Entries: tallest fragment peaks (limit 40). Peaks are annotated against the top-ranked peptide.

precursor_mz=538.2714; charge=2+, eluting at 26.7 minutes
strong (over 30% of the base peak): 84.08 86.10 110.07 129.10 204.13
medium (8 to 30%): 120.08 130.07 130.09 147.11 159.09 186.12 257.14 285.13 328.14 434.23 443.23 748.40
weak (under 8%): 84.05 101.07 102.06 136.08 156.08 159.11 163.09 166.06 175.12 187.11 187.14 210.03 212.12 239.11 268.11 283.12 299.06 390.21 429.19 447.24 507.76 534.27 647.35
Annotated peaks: 147.11 y1; 204.13 y2; 390.21 y3; 447.24 y4; 534.27 y5; 647.35 y6; 748.40 y7; 443.23 y8++; 328.14 b2; 429.19 b3; 129.10 y1-H2O; 130.09 y1-NH3; 186.12 y2-H2O; 187.11 y2-NH3; 434.23 y8-H2O++; 163.09 a1; 239.11 internal-HT; 84.08 K-NH3 immonium; 86.10 L/I immonium; 110.07 H immonium; 120.08 F immonium; 159.09 W immonium
Leading candidate: (carb)-FHTLSGWGK
Certainty: high, 90%
Monoisotopic mass: 1074.5247 Da
Share of listed intensity explained: 78%
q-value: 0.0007
Observed mass: 1074.528 Da

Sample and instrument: Proteolysis was carried out with trypsin. Fragmentation by HCD; spectra measured on Q Exactive.